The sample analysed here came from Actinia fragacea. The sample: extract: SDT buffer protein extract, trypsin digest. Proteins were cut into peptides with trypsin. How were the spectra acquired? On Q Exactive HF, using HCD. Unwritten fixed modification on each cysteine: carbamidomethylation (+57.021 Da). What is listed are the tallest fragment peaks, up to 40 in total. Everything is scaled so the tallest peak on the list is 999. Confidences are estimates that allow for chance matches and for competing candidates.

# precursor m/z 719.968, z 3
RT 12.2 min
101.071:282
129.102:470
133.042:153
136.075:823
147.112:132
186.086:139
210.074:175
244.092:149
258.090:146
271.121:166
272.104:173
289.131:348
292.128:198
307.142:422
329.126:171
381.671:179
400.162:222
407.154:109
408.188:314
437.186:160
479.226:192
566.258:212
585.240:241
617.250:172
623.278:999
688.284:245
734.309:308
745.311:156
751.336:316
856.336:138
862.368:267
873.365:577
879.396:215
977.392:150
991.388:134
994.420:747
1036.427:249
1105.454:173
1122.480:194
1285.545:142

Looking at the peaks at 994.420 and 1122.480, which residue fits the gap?
Difference 128.060, in line with glutamine (Q) (residue mass 128.059).

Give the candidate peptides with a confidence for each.
CKPCAAGQYQDQQGSATCK
Posterior probability: 90%

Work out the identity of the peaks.
  101.071 imm Q
  129.102 y1-H2O
  133.042 a1
  136.075 imm Y
  147.112 y1
  186.086 internal GQ
  244.092 internal QD
  258.090 internal PC
  271.121 b2-H2O
  272.104 b2-NH3
  289.131 b2
  292.128 internal QY
  307.142 y2
  329.126 internal PCA
  400.162 internal PCAA
  407.154 internal YQD
  408.188 y3
  437.186 b8²⁺
  479.226 y4
  566.258 y5
  585.240 internal PCAAGQ
  617.250 b5
  623.278 y6
  688.284 b6
  734.309 y7-NH3
  745.311 b7
  751.336 y7
  856.336 b8-NH3
  862.368 y8-NH3
  873.365 b8
  879.396 y8
  977.392 y9-NH3
  994.420 y9
  1036.427 b9
  1105.454 y10-NH3
  1122.480 y10
  1285.545 y11

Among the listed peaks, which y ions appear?
y1, y2, y3, y4, y5, y6, y7, y8, y9, y10 and y11.

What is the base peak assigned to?
Ion: y6. m/z: 623.278. Corresponds to the last 6 residues (GSATCK), charge 1+.

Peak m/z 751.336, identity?
m/z 751.336, ion y7, the last 7 residues (QGSATCK), charge 1+.

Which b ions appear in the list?
b2, b5, b6, b7, b8 and b9.